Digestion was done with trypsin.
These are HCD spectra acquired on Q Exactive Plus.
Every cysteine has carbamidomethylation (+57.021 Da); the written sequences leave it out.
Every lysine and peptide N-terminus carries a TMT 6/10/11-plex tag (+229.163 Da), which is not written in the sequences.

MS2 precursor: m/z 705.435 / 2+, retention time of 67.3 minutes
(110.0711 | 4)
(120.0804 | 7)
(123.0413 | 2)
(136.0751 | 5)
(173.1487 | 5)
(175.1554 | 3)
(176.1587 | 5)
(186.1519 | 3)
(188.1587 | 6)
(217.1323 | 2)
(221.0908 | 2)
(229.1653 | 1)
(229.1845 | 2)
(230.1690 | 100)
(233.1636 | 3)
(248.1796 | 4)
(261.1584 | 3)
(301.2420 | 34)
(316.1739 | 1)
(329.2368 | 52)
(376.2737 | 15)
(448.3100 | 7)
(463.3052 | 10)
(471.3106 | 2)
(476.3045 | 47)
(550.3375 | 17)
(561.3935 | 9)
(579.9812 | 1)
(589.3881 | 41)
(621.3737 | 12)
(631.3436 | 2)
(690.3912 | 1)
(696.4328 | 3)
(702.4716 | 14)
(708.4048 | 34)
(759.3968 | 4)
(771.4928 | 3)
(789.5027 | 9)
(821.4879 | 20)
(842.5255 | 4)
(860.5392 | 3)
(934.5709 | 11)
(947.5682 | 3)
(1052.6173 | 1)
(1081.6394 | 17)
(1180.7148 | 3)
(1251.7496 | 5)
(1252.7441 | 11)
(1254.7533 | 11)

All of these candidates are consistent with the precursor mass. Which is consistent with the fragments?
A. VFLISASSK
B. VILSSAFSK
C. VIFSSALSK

A, i.e. VFLISASSK. A count of matched b and y ions gives 15 for A, 5 for B and 7 for C.

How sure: 0.90
Ions assigned: 376.2737 (y1), 463.3052 (y2), 550.3375 (y3), 621.3737 (y4), 708.4048 (y5), 821.4879 (y6), 934.5709 (y7), 1081.6394 (y8), 329.2368 (b1), 476.3045 (b2), 589.3881 (b3), 702.4716 (b4), 789.5027 (b5), 860.5392 (b6), 947.5682 (b7), 690.3912 (y5-H2O), 771.4928 (b5-H2O), 842.5255 (b6-H2O), 301.2420 (a1), 448.3100 (a2), 561.3935 (a3), 696.4328 (prec-H2O²⁺), 233.1636 (internal FL-CO), 261.1584 (internal FL), 120.0804 (immonium F), 230.1690 (tag ion)